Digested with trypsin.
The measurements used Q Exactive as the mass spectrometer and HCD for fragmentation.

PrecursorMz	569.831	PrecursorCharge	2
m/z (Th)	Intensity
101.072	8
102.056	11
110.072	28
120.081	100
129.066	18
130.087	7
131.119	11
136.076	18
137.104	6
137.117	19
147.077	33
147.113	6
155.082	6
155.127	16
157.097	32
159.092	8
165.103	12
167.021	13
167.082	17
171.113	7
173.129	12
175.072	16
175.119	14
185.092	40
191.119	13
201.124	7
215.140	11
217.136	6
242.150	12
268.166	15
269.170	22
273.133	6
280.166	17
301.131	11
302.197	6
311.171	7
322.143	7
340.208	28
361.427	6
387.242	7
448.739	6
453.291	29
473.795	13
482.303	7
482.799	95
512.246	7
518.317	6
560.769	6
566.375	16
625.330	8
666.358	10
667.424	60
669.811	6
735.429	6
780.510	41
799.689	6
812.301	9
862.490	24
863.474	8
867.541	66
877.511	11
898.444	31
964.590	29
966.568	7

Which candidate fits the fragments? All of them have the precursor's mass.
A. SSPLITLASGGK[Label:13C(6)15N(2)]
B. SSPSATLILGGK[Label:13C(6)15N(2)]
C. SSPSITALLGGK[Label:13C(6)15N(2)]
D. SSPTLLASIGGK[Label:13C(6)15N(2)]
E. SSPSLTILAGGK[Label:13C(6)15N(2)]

Best fit: E

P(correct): 99%
Peaks accounted for:
101.07 → internal AG-CO
129.07 → internal AG
137.12 → y1-H2O+
147.08 → a2+
155.13 → y1+
157.10 → internal SP-CO
167.08 → internal SP-H2O
173.13 → internal SL-CO
175.07 → b2+
185.09 → internal SP
201.12 → internal SL
215.14 → internal LT
242.15 → internal LAG
269.17 → y3+
340.21 → y4+
453.29 → y5+
473.80 → y10-H2O++
482.80 → y10++
566.38 → y6+
667.42 → y7+
780.51 → y8+
867.54 → y9+
964.59 → y10+